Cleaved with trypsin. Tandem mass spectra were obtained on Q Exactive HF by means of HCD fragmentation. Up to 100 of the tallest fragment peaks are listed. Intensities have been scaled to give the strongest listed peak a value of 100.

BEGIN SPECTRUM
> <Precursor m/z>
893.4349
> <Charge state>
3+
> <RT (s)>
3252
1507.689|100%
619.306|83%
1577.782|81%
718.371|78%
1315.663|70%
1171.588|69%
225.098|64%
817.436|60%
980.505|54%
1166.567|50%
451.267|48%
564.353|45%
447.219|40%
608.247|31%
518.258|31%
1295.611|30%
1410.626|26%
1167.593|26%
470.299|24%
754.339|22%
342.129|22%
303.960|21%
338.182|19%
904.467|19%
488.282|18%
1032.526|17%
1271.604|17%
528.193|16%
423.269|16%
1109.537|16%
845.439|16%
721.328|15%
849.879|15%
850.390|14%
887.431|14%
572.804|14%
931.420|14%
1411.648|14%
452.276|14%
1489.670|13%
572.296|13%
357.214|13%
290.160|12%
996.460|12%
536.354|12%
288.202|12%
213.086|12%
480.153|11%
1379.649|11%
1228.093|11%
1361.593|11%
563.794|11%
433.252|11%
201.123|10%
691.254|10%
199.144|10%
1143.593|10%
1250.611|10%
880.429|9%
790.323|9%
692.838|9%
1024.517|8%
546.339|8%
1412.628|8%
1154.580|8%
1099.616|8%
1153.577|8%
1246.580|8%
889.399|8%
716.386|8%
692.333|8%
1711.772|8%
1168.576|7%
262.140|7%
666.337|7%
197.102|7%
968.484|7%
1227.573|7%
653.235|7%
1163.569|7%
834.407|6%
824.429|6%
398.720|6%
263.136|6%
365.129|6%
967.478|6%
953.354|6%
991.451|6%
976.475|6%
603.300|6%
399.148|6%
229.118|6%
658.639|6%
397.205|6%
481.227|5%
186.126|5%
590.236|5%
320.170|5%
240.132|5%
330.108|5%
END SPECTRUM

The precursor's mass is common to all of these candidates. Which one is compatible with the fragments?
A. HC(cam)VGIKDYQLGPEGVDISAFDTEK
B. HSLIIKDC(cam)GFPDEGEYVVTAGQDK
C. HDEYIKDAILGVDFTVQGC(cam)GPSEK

Final answer: B, HSLIIKDC(cam)GFPDEGEYVVTAGQDK.

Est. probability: 0.99
Fragment matches:
- 262.140: y2
- 447.219: y4
- 518.258: y5
- 619.306: y6
- 718.371: y7
- 817.436: y8
- 980.505: y9
- 1109.537: y10
- 1166.567: y11
- 1295.611: y12
- 1410.626: y13
- 1507.689: y14
- 754.339: y14++
- 1711.772: y16
- 1227.573: y22++
- 225.098: b2
- 338.182: b3
- 451.267: b4
- 564.353: b5
- 1024.517: b9
- 1171.588: b10
- 692.333: b12++
- 849.879: b15++
- 931.420: b16++
- 1489.670: y14-H2O
- 320.170: b3-H2O
- 433.252: b4-H2O
- 546.339: b5-H2O
- 1153.577: b10-H2O
- 1154.580: b10-NH3
- 1250.611: b11-H2O
- 197.102: a2
- 423.269: a4
- 536.354: a5
- 1143.593: a10
- 887.431: prec-H2O+++
- 199.144: internal VV
- 201.123: internal SL
- 213.086: internal PD
- 263.136: internal YV
- 342.129: internal PDE
- 357.214: internal IKD
- 365.129: internal C(cam)GF
- 399.148: internal PDEG
- 470.299: internal IIKD
- 480.153: internal DC(cam)GF
- 528.193: internal PDEGE
- 691.254: internal PDEGEY
- 692.838: b12++ isotope